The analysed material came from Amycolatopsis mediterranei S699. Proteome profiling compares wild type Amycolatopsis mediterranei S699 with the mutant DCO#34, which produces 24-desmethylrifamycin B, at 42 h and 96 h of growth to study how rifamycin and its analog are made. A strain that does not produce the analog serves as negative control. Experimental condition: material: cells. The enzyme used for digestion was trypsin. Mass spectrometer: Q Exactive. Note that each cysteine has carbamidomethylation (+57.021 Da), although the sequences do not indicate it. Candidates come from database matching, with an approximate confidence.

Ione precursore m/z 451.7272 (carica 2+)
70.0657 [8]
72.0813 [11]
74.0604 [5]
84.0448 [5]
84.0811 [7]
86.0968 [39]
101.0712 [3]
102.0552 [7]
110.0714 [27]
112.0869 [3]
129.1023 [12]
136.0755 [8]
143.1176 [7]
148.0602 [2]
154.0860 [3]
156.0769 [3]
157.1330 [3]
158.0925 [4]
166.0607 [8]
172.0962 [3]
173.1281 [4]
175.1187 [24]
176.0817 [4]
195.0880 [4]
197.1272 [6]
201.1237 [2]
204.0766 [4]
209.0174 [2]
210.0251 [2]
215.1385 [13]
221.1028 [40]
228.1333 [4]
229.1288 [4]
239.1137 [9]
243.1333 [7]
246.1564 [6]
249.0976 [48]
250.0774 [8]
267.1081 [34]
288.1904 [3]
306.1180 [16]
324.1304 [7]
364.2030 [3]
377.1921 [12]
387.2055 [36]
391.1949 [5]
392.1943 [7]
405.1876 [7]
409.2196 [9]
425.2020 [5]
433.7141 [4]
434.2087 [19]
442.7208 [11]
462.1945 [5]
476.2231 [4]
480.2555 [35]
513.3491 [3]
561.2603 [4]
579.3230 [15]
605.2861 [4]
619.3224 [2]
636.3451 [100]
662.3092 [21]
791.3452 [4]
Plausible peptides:
- EHGVAYAR [99%]
Theoretical neutral mass: 901.4406 Da
Precursor mass error: -0.8 ppm
Taxon: Amycolatopsis mediterranei
Neutral mass: 901.440 Da
Residues whose order the peaks leave open: none
Peak identities: V immonium = 72.0813, E-H2O immonium = 84.0448, a1 = 102.0552, H immonium = 110.0714, R-NH3 immonium = 112.0869, Y immonium = 136.0755, y1-NH3 = 158.0925, y1 = 175.1187, internal-HG = 195.0880, internal-GVA = 228.1333, y2-NH3 = 229.1288, a2 = 239.1137, y2 = 246.1564, b2-H2O = 249.0976, b2 = 267.1081, b3-H2O = 306.1180, b3 = 324.1304, y7^2 = 387.2055, internal-GVAY = 391.1949, y3-NH3 = 392.1943, b4-H2O = 405.1876, y3 = 409.2196, p-H2O^2 = 442.7208, b5-H2O = 476.2231, y4 = 480.2555, y5 = 579.3230, y6-NH3 = 619.3224, y6 = 636.3451